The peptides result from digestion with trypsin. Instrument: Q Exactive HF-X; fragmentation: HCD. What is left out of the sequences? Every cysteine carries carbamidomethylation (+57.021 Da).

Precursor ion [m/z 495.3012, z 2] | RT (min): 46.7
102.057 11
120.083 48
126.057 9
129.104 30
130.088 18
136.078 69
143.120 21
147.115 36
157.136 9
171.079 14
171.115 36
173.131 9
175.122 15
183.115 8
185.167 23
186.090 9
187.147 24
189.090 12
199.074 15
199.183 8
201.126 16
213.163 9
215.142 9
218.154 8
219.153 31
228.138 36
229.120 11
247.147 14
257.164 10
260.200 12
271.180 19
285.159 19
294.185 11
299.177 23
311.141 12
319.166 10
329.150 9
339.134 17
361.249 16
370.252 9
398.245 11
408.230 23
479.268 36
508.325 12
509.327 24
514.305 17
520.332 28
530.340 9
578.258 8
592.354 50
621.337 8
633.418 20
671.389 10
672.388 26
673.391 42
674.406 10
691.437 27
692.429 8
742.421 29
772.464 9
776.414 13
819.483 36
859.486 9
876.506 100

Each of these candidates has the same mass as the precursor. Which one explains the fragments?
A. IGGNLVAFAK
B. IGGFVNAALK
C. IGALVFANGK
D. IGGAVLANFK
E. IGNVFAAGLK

D (IGGAVLANFK). Ion matches (b and y): 6 for A, 6 for B, 4 for C, 11 for D and 6 for E.

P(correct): 99%
Fragment matches: 876.506 = y(9), 592.354 = y(5), 120.083 = immonium F, 147.115 = y(1), 228.138 = b(3), 171.115 = b(2), 479.268 = y(4), 819.483 = y(8), 129.104 = y(1)-H2O, 299.177 = b(4), 408.230 = y(3), 143.120 = a(2), 271.180 = a(4), 285.159 = int GGAV, 130.088 = y(1)-NH3, 398.245 = b(5), 294.185 = y(2), 186.090 = int GGA, 370.252 = a(5), 859.486 = y(9)-NH3